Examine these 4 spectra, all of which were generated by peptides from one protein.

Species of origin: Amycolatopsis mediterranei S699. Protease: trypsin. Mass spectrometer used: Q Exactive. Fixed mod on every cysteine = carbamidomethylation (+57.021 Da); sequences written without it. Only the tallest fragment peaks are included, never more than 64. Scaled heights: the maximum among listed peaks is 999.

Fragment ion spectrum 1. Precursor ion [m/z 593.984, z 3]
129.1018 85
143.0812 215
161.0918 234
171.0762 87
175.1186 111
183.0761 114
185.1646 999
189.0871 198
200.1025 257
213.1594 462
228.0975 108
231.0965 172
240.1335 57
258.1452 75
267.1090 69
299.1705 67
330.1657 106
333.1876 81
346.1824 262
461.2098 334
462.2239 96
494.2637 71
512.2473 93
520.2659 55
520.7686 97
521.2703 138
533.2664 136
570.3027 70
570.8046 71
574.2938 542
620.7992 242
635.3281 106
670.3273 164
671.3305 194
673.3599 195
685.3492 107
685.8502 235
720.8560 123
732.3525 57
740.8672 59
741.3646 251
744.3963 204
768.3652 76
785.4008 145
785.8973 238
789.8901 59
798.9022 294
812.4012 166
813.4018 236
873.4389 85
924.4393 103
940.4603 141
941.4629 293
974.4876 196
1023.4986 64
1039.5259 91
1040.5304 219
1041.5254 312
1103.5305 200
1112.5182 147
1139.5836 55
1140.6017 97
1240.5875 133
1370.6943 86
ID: LVAQTEVVQAAHAESAR (high)
Fragment matches:
y1 175.1186
a2 185.1646
b2 213.1594
int VAQ 299.1705
int TEV 330.1657
y3 333.1876
y10^2 520.2659
y5 533.2664
y6 670.3273
y7 741.3646
y8 812.4012
y9 940.4603
y10 1039.5259

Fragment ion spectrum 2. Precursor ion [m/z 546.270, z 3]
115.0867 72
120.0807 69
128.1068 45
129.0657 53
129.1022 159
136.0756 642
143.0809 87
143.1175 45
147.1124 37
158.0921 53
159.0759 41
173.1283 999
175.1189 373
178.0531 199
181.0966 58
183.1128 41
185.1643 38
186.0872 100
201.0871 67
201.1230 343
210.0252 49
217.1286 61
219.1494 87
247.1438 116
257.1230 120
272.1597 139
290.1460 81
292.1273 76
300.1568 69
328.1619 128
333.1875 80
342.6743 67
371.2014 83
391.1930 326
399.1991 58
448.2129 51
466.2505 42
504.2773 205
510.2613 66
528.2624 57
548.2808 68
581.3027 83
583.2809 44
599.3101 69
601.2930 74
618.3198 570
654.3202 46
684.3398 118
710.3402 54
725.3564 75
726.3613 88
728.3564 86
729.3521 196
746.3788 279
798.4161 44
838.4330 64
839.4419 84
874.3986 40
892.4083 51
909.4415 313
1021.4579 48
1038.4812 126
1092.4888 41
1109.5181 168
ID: TVAAGQAEYQNLTDR (high)
Fragment matches:
int AA-28 115.0867
int AG 129.0657
imm. Y 136.0756
int AA 143.0809
y1-17 158.0921
a2 173.1283
y1 175.1189
b2-18 183.1128
int GQ 186.0872
int AE 201.0871
b2 201.1230
int AGQ 257.1230
b3 272.1597
y2 290.1460
int YQ 292.1273
int AAGQ 328.1619
y3 391.1930
y4 504.2773
b6-18 510.2613
b7-18 581.3027
b7 599.3101
y5-17 601.2930
y5 618.3198
b8-18 710.3402
b8 728.3564
y6-17 729.3521
y6 746.3788
b9-17 874.3986
y7-17 892.4083
y7 909.4415
y8-17 1021.4579
y8 1038.4812
y9-17 1092.4888
y9 1109.5181
Further peaks fit a co-eluting peptide: RVDPDAAIIHVDGTR, charge 3, m/z 545.63; its peaks: y3 333.1875, b3 371.2014, y4 448.2129, b5 583.2809, b6 654.3202, y6 684.3398, b7 725.3564

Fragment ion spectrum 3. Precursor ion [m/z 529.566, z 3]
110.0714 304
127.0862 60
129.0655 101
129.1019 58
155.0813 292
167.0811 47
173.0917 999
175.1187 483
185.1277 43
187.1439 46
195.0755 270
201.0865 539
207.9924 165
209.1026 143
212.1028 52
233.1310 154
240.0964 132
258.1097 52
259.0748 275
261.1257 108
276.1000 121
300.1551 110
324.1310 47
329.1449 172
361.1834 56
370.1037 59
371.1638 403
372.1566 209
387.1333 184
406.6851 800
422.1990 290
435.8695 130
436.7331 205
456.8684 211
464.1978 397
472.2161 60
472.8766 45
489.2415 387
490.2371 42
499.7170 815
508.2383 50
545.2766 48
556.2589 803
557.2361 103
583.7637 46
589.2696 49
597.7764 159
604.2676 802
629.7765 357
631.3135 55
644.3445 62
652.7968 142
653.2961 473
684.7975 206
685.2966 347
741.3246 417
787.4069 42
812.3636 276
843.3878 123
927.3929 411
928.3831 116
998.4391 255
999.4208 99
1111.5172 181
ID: AEQM[+15.9949]LADAHDQADR (high)
Fragment matches:
imm. H 110.0714
a2 173.0917
y1 175.1187
int LA 185.1277
b2 201.0865
int AH 209.1026
int M[+15.9949]L-28 233.1310
int EQ-18 240.0964
int EQ 258.1097
int M[+15.9949]L 261.1257
int QM[+15.9949] 276.1000
int LAD 300.1551
int DAH 324.1310
b3 329.1449
y3 361.1834
y6^2 371.1638
y7^2 406.6851
y8^2 464.1978
y4-17 472.2161
y4 489.2415
y9^2 499.7170
y10^2 556.2589
b5 589.2696
y11-64^2 597.7764
y5 604.2676
y11^2 629.7765
y12-18^2 684.7975
y12-17^2 685.2966
y6 741.3246
y7 812.3636
y8 927.3929
y10 1111.5172

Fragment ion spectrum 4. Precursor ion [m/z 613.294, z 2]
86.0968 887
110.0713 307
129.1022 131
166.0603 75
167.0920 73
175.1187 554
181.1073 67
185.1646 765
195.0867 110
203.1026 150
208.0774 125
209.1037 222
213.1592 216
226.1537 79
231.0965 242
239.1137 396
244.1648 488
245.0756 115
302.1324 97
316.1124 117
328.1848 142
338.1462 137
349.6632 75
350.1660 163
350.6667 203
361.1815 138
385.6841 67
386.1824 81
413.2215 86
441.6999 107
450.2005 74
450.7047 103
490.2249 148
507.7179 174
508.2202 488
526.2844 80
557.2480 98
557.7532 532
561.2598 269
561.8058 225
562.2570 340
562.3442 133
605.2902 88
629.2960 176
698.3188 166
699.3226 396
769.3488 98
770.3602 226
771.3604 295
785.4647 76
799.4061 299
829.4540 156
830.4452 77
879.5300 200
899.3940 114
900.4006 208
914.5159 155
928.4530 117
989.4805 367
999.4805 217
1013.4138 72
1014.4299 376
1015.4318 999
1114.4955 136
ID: IVDEAHAEADR (high)
Fragment matches:
imm. L/I 86.0968
imm. H 110.0713
y1 175.1187
a2 185.1646
b2 213.1592
int DEA 316.1124
b3 328.1848
int EAH 338.1462
y6^2 349.6632
y3 361.1815
y4 490.2249
y5 561.2598
y6 698.3188
y7 769.3488
y9 1013.4138

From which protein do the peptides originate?
Cell division initiation protein (RAM_09100, A0A9R0NTF3).

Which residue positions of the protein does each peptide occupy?
AEQMLADAHDQADR (103-116), TVAAGQAEYQNLTDR (117-131), LVAQTEVVQAAHAESAR (161-177), IVDEAHAEADR (178-188).

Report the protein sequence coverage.
Covered: 57 of 242 residues = 24%.